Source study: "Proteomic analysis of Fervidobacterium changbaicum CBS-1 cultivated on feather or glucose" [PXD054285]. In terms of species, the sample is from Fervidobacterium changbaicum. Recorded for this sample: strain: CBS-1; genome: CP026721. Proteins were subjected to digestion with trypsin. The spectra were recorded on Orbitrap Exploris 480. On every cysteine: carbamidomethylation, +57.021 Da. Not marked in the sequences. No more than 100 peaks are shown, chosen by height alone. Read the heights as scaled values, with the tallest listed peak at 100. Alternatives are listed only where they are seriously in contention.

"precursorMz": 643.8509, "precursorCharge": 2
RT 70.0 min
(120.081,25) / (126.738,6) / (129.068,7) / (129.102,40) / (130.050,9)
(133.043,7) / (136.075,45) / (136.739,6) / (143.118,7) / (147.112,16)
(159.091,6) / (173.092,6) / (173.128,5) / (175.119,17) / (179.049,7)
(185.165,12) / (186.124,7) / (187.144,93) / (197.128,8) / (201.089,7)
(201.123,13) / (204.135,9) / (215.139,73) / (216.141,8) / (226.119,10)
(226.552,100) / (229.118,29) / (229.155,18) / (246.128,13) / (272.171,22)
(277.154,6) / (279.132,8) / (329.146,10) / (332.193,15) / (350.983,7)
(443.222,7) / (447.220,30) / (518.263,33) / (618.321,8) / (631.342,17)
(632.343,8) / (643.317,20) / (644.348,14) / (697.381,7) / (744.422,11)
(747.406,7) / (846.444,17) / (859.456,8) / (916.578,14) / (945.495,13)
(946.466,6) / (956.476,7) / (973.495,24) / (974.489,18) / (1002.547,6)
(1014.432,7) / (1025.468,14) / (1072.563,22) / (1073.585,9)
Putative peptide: TLVNDLLAN[Deamidated]GAGK, 0.99
Theoretical neutral mass: 1285.6878 Da
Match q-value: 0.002
Protein: ATP synthase gamma chain (atpG, A0AAE5XDN5)
Protein positions: 143-155
Observed mass: 1285.687 Da
Stretches of unproven order: T1-L2, L7-A8, G10-A11
Identified fragments: y1-H2O = 129.102; y1 = 147.112; y2-H2O = 186.124; a2 = 187.144; b2-H2O = 197.128; y2 = 204.135; b2 = 215.139; b2+i = 216.141; VND internal = 329.146; y4 = 332.193; y5 = 447.220; y7 = 631.342; y7+i = 632.343; y8 = 744.422; y9 = 859.456; y10-NH3 = 956.476; y10 = 973.495; y11 = 1072.563